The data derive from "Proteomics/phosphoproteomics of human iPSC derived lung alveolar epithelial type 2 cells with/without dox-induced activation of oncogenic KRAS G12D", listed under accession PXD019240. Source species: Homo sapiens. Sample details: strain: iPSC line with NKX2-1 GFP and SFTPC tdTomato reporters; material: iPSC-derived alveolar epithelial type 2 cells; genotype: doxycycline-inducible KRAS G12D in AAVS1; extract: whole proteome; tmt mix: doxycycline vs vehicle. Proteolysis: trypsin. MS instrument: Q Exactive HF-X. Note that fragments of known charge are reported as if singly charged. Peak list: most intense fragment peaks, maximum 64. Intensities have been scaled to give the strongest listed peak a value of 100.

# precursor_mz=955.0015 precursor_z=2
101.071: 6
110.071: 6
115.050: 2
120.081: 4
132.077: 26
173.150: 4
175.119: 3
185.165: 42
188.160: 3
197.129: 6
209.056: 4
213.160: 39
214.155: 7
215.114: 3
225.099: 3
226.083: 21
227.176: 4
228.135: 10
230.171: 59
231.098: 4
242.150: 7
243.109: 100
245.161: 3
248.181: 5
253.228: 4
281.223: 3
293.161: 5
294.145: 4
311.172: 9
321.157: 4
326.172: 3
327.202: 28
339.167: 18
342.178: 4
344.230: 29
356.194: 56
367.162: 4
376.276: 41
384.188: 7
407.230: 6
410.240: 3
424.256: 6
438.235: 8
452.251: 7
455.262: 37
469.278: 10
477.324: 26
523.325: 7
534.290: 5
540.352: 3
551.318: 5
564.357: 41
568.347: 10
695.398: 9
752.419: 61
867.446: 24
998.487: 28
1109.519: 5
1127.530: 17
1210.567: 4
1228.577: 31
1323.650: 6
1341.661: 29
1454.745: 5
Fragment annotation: 101.071 (imm Q) | 185.165 (a2) | 213.160 (b2) | 214.155 (int. QI-CO) | 215.114 (int. NQ-CO) | 227.176 (int. IL) | 228.135 (int. IN) | 230.171 (tag ion) | 231.098 (int. TE) | 242.150 (int. QI) | 243.109 (int. NQ) | 327.202 (b3) | 356.194 (int. INQ) | 376.276 (y1) | 438.235 (b4-NH3) | 455.262 (b4) | 469.278 (int. INQI) | 477.324 (y2) | 540.352 (a5) | 551.318 (b5-NH3) | 564.357 (y3) | 568.347 (b5) | 695.398 (y4) | 752.419 (y5) | 867.446 (y6) | 998.487 (y7) | 1109.519 (y8-H2O) | 1127.530 (y8) | 1210.567 (y9-H2O) | 1228.577 (y9) | 1323.650 (y10-H2O) | 1341.661 (y10) | 1454.745 (y11)
Proposed peptides:
1. VINQILTEMDGMSTK(+229.16) (99%)
Chemical formula: C78[13C]4H142N19[15N]O27S2 | Monoisotopic mass: 1907.9899 Da | Precursor error: -0.8 ppm | From protein: Transitional endoplasmic reticulum ATPase (VCP, P55072) | Species: Homo sapiens